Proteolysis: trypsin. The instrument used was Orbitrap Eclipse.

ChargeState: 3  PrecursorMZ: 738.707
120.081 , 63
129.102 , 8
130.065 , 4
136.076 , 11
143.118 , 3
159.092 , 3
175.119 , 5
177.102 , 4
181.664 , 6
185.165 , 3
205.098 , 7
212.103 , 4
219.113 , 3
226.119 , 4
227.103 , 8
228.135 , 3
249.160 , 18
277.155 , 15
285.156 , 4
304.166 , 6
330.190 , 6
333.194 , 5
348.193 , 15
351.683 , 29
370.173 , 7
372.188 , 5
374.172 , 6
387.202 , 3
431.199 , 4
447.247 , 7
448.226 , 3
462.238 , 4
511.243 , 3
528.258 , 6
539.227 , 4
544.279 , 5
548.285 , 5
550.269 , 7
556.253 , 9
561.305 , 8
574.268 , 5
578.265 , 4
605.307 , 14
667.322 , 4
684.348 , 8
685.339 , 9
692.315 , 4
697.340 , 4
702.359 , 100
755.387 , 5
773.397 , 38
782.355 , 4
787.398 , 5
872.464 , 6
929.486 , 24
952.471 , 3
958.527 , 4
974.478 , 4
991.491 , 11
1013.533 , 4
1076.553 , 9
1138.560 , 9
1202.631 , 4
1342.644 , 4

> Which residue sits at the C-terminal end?
K, that is, lysine.

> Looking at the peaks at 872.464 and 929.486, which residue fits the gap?
That is a gap of 57.022, so it matches glycine (G) (residue mass 57.021).

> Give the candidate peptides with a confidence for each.
LYAVNPEFGFFGVAPGTNWK, 0.99

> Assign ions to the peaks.
120.08 is Imm-F; 129.10 is y1-18; 136.08 is Imm-Y; 159.09 is Imm-W; 177.10 is int. FG-28; 205.10 is int. FG; 212.10 is int. NP; 226.12 is int. APG; 227.10 is int. PE; 228.14 is int. GVA; 249.16 is a2; 277.16 is b2; 285.16 is int. AVN; 304.17 is int. FGV; 333.19 is y2; 348.19 is b3; 351.68 is y6^2; 370.17 is int. PGTN; 374.17 is int. PEF; 387.20 is y7^2; 544.28 is b5-17; 548.29 is y4; 556.25 is int. PGTNW; 561.31 is b5; 578.27 is int. PEFGF; 605.31 is y5; 684.35 is y6-18; 685.34 is y6-17; 702.36 is y6; 755.39 is y7-18; 773.40 is y7; 787.40 is b7; 872.46 is y8; 929.49 is y9; 991.49 is b9; 1076.55 is y10; 1138.56 is b10; 1342.64 is b12

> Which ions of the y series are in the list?
y2, y4, y5, y6, y7, y8, y9 and y10.

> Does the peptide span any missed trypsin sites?
Zero.

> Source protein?
Phosphoenolpyruvate carboxykinase [GTP] (pckG, P9WIH3), residues 308 to 327.